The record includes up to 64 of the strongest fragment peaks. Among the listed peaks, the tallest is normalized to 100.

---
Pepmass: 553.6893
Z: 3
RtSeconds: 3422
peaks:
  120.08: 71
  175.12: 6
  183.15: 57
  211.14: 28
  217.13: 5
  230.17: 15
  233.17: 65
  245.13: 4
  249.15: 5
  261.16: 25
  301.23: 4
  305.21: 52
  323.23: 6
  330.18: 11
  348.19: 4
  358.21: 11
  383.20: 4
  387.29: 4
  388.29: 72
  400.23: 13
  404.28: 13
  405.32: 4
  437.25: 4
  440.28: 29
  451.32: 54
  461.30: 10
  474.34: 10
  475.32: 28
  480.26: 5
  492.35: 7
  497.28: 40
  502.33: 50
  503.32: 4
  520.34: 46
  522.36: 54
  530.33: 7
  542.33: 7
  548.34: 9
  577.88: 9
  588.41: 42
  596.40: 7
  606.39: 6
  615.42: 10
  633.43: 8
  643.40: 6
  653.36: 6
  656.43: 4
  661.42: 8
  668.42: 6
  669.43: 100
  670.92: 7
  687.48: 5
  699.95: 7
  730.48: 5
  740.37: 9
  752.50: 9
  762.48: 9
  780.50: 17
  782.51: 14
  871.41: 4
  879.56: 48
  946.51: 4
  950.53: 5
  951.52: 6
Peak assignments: 451.32 (y1) | 522.36 (y2) | 669.43 (y3) | 782.51 (y4) | 879.56 (y5) | 440.28 (y5^2) | 656.43 (y6^2) | 699.95 (y7^2) | 261.16 (b2) | 348.19 (b3) | 780.50 (b4) | 330.18 (b3-H2O) | 762.48 (b4-H2O) | 233.17 (a2) | 752.50 (a4) | 183.15 (int. PI-CO) | 211.14 (int. PI) | 358.21 (int. PIF) | 492.35 (int. SK[TMTpro]-CO) | 502.33 (int. SK[TMTpro]-H2O) | 520.34 (int. SK[TMTpro]) | 615.42 (int. LSK[TMTpro]-H2O) | 633.43 (int. LSK[TMTpro]) | 730.48 (int. LSK[TMTpro]P) | 120.08 (immonium F) | 305.21 (tag ion)
Candidate peptides:
1) FLSK[TMTpro]PIFAK[TMTpro]: very high
PTMs: a TMTpro tag on K4 and a TMTpro tag on K9 | Formula: C69[13C]14H133N13[15N]4O17 | Monoisotopic mass: 1658.0416 Da | Mass error: +2.7 ppm | Share of listed intensity explained: 66% | Backbone bonds with an ion: 7 of 8 | Protein match: Glutathione S-transferase Mu 2 (Gstm2, P15626) | Residues: 203-211 | Organism: Mus musculus | Observed mass: 1658.046 Da | Residues whose order the peaks leave open: F1-L2

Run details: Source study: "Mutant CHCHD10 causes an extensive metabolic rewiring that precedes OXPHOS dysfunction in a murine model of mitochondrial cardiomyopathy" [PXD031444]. The specimen is from Mus musculus. Proteins were cut into peptides with trypsin. Recorded with HCD fragmentation (instrument: Orbitrap Fusion Lumos).